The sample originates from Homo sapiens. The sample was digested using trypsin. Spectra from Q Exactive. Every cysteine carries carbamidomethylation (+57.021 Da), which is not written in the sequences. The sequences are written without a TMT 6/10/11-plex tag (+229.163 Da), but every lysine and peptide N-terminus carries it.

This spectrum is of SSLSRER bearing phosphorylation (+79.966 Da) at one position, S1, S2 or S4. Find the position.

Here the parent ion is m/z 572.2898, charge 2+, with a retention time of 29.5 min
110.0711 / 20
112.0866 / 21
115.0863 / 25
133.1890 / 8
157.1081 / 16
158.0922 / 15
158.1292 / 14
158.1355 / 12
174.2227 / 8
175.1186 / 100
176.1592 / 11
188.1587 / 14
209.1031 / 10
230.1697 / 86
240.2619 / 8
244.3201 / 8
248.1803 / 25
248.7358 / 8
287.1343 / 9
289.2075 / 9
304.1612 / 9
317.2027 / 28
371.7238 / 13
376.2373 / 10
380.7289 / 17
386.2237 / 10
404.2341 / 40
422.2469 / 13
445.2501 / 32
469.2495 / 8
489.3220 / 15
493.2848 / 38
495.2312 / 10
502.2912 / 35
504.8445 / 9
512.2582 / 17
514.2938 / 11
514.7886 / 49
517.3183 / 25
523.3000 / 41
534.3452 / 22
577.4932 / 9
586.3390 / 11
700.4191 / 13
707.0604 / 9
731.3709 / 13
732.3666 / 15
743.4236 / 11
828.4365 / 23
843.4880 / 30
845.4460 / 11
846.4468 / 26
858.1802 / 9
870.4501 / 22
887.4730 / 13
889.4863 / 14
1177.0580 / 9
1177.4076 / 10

What is seen for b2 at 404.2341 and b3 at 517.3183 fits S4 and does not fit S2. What is seen for b1 at 317.2027, b2 at 404.2341 and b3 at 517.3183 fits S4 and does not fit S1. The modification sits at S4, so the peptide is SSLS(+79.97)RER.

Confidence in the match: 0.99
Matched peaks:
ion	m/z
y1	175.1186
intact tag	230.1697
precursor-H3PO4++	523.3000
b2	404.2341
b1	317.2027
b3	517.3183
immonium R-NH3	112.0866
y1-H2O	157.1081
y1-NH3	158.0922
a3	489.3220
b5-H3PO4++	371.7238
b4-H3PO4	586.3390
a2	376.2373
b2-H2O	386.2237
y2-NH3	287.1343
a1	289.2075
y2	304.1612